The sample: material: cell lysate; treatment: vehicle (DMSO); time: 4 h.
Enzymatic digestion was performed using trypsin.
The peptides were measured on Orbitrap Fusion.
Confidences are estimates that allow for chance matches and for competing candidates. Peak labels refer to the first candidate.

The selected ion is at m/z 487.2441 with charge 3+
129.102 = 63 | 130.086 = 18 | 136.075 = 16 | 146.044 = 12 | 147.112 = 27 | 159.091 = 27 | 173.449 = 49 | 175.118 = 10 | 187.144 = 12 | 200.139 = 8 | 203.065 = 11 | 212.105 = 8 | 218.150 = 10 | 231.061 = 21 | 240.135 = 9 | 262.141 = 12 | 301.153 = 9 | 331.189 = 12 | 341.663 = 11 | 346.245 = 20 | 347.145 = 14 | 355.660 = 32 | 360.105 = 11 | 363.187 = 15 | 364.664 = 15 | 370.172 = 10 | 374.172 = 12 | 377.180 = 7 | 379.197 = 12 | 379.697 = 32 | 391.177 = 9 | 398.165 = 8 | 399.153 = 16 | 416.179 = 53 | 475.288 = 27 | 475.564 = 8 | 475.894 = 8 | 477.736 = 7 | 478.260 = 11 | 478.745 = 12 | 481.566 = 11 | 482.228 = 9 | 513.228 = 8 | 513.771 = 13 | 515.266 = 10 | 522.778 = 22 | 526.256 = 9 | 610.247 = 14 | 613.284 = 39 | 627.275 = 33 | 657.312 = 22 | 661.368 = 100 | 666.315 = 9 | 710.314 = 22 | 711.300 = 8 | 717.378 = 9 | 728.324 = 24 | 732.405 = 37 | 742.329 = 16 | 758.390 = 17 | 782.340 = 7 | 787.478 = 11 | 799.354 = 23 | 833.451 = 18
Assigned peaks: 147.112 y1, 218.150 y2, 346.245 y3, 475.288 y4, 661.368 y5, 331.189 y5²⁺, 732.405 y6, 833.451 y7, 522.778 y9²⁺, 666.315 y12²⁺, 301.153 b3, 416.179 b4, 513.228 b5, 627.275 b6, 728.324 b7, 364.664 b7²⁺, 799.354 b8, 657.312 b12²⁺, 129.102 y1-H2O, 130.086 y1-NH3, 200.139 y2-H2O, 513.771 y9-H2O²⁺, 398.165 b4-H2O, 399.153 b4-NH3, 610.247 b6-NH3, 710.314 b7-H2O, 711.300 b7-NH3, 355.660 b7-H2O²⁺, 782.340 b8-NH3, 391.177 b8-H2O²⁺, 613.284 b11-NH3²⁺, 481.566 precursor-NH3³⁺, 203.065 int DD-CO, 212.105 int PN, 231.061 int DD, 515.266 int AWEK, 159.091 imm. W
Plausible peptides:
* KGDDPNTAWEKAK: high, 99%
Chemical formula: C63H98N18O22; Mass error: +0.1 ppm; Bond coverage: 11 of 12; Precursor neutral mass: 1458.710 Da